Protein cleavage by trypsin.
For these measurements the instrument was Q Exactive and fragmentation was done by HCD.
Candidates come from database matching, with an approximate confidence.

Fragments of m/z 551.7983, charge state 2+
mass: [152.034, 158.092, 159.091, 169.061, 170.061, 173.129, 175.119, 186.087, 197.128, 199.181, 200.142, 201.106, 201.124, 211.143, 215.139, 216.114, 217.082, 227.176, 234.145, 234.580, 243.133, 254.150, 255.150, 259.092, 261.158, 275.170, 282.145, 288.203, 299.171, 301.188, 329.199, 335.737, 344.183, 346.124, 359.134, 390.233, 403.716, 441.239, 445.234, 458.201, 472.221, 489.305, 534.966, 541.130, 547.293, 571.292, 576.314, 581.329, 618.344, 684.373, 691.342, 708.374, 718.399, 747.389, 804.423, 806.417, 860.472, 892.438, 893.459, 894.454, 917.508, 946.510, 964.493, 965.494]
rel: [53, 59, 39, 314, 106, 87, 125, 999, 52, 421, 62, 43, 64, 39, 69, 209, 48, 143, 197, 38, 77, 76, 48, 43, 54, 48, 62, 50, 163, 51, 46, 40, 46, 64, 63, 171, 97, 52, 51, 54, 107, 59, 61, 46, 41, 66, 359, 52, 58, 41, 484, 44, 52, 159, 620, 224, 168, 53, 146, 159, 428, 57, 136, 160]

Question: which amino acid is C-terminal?
Lysine (K).

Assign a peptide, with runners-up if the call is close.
{"GQIIDWGVSK": "secure, 99%"}

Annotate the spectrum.
234.145 [y2], 390.233 [y4], 576.314 [y5], 691.342 [y6], 804.423 [y7], 917.508 [y8], 186.087 [b2], 299.171 [b3], 169.061 [b2-17], 282.145 [b3-17], 158.092 [a2], 199.181 [int(II-28)], 227.176 [int(II)], 359.134 [int(DWG)], 458.201 [int(DWGV)], 472.221 [int(IDWG)], 159.091 [imm. W]

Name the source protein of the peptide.
Radical SAM core domain-containing protein (aq_1958, O67770), residues 283 to 292.